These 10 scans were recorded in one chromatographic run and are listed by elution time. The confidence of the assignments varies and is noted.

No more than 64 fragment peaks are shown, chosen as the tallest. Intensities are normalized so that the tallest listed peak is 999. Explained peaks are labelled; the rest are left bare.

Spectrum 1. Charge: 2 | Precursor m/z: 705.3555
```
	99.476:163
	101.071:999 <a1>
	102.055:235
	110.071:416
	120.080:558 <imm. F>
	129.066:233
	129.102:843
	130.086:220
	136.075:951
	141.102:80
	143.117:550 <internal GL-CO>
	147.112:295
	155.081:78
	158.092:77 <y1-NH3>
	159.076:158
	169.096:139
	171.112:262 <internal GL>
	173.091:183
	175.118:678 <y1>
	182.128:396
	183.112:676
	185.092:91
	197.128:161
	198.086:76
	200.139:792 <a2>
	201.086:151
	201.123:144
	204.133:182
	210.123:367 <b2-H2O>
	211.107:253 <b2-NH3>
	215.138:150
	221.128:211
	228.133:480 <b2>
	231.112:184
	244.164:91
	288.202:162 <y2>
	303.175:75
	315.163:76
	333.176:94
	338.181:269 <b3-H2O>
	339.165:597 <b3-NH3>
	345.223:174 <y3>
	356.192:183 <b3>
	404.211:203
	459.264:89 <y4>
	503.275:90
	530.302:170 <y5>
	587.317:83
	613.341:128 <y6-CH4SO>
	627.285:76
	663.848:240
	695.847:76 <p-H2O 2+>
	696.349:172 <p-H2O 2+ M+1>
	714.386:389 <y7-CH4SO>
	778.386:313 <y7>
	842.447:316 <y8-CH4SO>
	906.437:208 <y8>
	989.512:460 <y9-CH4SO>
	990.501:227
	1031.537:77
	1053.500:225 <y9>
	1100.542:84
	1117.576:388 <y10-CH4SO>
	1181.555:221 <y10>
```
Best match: QVQFQTM[Oxidation]ANGLR picked at isotope +1 0.98

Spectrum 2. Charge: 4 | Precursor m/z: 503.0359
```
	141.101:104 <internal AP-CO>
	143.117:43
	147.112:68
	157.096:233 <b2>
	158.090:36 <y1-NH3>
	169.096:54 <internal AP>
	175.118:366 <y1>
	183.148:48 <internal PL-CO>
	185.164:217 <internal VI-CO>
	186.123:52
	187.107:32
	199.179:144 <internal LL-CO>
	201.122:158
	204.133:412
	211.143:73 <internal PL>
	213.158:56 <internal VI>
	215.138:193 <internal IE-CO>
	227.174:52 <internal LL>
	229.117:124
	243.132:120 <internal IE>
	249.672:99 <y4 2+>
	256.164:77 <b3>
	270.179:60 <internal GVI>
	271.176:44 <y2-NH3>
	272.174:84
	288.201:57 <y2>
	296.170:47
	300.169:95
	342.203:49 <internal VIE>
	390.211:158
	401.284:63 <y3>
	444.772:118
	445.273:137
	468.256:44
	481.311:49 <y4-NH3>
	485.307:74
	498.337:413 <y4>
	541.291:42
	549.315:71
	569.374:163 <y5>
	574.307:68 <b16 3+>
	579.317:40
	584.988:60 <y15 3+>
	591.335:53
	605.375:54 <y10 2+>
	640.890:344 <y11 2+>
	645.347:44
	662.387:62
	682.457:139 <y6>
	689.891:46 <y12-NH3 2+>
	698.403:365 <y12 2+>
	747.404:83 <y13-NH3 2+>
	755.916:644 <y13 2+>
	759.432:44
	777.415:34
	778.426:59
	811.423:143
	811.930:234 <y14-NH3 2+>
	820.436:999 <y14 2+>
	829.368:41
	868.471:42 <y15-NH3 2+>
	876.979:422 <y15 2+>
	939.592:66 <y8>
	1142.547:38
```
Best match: VGVIEDDANRKEIAPLLR picked at isotope +1 0.99

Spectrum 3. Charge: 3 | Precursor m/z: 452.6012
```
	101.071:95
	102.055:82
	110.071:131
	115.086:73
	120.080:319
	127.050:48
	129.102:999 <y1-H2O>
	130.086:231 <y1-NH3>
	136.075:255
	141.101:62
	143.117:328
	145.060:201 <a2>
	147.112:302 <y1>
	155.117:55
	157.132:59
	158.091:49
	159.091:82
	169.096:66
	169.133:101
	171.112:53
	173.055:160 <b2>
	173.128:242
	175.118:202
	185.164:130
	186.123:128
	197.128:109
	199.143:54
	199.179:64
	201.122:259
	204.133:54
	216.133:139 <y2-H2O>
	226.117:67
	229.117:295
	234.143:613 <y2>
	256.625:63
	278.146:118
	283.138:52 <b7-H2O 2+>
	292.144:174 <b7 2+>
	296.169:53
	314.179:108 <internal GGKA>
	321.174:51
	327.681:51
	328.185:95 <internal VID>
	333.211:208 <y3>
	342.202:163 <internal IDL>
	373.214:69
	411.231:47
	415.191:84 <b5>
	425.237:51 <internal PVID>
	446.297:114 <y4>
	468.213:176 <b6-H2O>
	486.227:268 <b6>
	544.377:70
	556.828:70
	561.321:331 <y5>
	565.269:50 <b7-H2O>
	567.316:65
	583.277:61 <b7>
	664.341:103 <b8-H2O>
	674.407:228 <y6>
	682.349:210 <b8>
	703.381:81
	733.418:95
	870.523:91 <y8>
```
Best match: N[Deamidated]GGGKAPVIDLVSK 0.90

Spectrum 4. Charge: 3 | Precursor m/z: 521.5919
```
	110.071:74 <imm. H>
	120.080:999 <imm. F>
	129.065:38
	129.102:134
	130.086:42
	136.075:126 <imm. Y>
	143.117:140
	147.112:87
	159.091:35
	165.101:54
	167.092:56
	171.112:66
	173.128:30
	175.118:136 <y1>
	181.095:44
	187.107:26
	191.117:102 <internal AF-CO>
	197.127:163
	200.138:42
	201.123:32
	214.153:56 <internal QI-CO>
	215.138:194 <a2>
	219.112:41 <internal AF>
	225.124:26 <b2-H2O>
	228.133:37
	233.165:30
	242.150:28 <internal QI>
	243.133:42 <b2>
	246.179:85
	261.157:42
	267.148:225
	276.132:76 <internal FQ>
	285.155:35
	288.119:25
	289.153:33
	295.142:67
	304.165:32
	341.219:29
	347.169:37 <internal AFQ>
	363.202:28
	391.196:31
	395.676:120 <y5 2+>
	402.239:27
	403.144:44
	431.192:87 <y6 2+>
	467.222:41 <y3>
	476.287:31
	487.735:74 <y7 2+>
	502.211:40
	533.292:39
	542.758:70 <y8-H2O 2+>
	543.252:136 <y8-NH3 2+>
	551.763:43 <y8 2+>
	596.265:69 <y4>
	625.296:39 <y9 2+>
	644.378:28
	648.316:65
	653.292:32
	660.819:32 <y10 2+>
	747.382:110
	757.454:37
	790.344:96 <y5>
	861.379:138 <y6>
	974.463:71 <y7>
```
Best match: ELAFQIAH[Carbamidomethyl]EYER 0.70 or ELAFQIAHE[Carbamidomethyl]YER 0.05 or something else 0.25
Too few site-determining ions to place the modification firmly.

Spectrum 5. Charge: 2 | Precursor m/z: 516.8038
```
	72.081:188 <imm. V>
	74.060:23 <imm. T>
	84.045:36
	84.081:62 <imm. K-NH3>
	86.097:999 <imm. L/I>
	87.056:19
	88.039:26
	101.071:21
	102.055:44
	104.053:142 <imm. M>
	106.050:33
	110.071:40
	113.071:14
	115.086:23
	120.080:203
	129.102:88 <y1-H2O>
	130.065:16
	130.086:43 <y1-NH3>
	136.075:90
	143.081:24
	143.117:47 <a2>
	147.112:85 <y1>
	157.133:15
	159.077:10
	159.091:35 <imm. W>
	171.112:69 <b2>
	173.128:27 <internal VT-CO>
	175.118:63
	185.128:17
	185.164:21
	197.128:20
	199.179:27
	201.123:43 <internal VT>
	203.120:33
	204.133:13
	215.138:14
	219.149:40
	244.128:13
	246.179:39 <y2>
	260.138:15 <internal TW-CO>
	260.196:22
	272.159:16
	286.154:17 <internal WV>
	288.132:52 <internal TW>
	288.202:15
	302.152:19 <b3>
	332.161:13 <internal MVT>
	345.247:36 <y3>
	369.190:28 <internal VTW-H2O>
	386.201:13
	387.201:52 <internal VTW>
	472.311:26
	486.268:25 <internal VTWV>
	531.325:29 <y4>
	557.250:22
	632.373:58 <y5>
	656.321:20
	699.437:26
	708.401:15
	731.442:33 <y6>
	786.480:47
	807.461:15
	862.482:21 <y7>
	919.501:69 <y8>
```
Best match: IGMVTWVVK 0.90

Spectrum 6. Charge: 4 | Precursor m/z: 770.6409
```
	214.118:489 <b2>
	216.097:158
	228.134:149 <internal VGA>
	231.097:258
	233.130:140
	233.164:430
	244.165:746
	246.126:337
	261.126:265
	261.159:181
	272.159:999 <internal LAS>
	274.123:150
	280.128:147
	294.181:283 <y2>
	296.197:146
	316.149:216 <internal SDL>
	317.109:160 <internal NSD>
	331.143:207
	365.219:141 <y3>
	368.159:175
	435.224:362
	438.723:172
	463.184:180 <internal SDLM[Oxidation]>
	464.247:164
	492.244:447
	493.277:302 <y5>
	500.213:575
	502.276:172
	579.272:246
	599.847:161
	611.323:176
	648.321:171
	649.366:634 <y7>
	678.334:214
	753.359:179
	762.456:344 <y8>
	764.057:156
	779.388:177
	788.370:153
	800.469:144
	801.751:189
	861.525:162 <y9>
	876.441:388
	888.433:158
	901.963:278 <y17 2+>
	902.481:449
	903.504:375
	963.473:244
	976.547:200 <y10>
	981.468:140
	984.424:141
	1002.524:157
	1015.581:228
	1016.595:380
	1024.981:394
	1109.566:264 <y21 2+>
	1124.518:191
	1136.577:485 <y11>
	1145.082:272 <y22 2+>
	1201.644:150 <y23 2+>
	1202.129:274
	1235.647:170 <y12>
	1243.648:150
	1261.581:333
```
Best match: VNSDLM[Oxidation]LASQTVHTSNKVC[Carbamidomethyl]DVLGVGAAFK picked at isotope +2 0.98

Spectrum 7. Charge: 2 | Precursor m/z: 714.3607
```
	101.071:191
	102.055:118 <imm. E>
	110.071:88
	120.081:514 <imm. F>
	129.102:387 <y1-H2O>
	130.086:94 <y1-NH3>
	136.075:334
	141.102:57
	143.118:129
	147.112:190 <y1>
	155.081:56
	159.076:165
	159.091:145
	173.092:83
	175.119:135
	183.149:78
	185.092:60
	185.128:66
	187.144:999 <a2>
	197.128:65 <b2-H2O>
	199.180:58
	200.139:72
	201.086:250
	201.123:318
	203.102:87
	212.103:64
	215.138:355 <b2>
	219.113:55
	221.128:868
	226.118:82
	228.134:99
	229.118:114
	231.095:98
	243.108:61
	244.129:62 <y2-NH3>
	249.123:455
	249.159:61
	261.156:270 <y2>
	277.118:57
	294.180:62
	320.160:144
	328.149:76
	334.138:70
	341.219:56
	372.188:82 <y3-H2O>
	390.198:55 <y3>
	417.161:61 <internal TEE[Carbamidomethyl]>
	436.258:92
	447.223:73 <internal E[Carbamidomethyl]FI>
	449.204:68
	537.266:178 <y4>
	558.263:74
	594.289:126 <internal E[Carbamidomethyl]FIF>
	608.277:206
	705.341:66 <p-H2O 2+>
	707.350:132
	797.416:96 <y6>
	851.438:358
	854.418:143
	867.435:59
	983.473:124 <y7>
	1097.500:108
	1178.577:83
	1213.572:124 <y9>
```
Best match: TLTEE[Carbamidomethyl]FIFENK 0.40 or something else 0.60

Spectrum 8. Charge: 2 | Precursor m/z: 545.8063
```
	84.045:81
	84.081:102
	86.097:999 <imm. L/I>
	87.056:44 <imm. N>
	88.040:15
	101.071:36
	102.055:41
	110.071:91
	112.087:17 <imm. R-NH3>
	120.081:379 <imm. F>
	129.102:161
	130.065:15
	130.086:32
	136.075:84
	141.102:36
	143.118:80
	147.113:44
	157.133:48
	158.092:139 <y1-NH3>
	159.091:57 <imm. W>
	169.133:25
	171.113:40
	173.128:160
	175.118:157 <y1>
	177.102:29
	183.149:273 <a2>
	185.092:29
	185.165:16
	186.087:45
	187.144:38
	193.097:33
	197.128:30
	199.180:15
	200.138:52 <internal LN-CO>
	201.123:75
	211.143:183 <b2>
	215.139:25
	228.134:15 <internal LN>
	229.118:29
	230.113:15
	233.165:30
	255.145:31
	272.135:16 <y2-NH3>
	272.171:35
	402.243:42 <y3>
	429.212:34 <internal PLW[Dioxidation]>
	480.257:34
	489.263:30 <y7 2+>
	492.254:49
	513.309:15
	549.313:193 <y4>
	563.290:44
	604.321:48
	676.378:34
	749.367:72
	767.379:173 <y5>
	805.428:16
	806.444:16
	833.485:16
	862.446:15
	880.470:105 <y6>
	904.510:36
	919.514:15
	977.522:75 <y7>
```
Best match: IPLW[Dioxidation]FLNR 0.90

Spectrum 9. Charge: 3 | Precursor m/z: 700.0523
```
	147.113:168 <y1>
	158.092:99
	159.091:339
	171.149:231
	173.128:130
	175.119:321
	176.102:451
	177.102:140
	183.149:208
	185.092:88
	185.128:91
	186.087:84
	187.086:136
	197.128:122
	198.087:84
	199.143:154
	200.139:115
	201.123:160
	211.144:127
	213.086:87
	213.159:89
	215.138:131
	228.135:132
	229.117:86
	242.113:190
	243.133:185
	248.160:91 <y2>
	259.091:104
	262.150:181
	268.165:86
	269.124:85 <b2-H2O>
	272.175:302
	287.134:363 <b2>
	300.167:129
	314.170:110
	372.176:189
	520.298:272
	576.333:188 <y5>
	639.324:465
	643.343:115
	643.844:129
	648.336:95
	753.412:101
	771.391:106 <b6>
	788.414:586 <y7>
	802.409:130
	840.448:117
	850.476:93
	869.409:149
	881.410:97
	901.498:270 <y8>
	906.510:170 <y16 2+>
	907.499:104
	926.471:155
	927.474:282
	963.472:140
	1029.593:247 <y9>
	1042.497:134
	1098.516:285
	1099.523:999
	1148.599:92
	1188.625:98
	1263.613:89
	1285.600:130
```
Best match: [Carbamidomethyl]-TQLEEIANIKLPDLNTTK 0.35 or something else 0.65

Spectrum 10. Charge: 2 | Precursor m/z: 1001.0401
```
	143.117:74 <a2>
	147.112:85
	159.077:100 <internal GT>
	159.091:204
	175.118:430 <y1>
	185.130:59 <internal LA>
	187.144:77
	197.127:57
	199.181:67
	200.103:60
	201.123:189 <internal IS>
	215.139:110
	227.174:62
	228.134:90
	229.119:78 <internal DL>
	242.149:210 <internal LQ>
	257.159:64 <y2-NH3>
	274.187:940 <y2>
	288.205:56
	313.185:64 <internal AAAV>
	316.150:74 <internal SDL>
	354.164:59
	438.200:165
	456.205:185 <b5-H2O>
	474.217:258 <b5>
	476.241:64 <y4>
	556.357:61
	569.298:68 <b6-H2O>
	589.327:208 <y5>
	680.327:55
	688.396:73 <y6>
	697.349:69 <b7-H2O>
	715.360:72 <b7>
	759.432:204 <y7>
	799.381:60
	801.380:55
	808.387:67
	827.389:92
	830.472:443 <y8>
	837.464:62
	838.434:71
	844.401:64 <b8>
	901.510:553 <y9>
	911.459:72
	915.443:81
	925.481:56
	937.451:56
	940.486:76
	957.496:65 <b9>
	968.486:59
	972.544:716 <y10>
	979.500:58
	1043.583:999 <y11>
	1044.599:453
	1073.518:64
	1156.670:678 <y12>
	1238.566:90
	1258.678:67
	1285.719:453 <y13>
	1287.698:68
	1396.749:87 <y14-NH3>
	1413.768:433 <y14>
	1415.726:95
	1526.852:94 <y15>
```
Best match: LGTSDLQELAAAAAVISDVR picked at isotope +1 0.98

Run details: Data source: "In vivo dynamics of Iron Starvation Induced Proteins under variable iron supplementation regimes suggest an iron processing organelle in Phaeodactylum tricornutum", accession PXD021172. The analysed material came from Phaeodactylum tricornutum. Recorded for this sample: material: cells. Proteins were cut into peptides with trypsin. Spectra from Q Exactive Plus.